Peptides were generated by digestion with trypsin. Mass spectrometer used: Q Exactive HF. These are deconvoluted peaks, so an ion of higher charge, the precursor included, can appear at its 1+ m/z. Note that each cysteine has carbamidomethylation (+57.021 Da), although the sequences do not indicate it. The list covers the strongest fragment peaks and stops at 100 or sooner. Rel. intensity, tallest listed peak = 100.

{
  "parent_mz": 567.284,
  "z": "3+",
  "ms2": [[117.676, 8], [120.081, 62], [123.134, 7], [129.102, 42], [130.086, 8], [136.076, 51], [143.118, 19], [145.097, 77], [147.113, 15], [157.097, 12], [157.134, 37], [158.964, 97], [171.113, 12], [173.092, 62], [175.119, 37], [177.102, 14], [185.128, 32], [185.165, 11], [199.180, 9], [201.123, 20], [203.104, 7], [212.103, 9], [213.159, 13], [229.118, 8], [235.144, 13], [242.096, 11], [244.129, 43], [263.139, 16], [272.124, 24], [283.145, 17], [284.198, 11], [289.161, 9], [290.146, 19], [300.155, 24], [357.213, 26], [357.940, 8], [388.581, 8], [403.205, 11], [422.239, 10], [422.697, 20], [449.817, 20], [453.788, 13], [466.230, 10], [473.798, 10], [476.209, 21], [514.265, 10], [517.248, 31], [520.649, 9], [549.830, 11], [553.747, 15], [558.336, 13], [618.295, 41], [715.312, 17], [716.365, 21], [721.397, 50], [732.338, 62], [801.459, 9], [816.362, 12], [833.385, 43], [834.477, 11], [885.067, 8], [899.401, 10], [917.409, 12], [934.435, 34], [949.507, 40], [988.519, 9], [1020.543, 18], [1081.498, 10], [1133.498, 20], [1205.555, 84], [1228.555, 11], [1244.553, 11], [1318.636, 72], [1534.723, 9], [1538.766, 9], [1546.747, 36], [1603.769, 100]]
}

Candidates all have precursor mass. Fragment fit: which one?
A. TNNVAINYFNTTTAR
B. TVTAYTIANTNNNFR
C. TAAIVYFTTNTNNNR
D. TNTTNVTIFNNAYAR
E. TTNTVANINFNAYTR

Answer: C, TAAIVYFTTNTNNNR. Ion types: b and y; matched: 1 for A, 2 for B, 13 for C, 2 for D and 2 for E.

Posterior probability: 99%
Assigned peaks: 120.08 is immonium F; 136.08 is immonium Y; 145.10 is a2; 173.09 is b2; 175.12 is y1; 244.13 is b3; 284.20 is int AIV; 289.16 is y2; 357.21 is b4; 403.21 is y3; 517.25 is y4; 618.30 is y5; 715.31 is y6-17; 732.34 is y6; 816.36 is y7-17; 833.39 is y7; 917.41 is y8-17; 934.44 is y8; 1081.50 is y9; 1244.55 is y10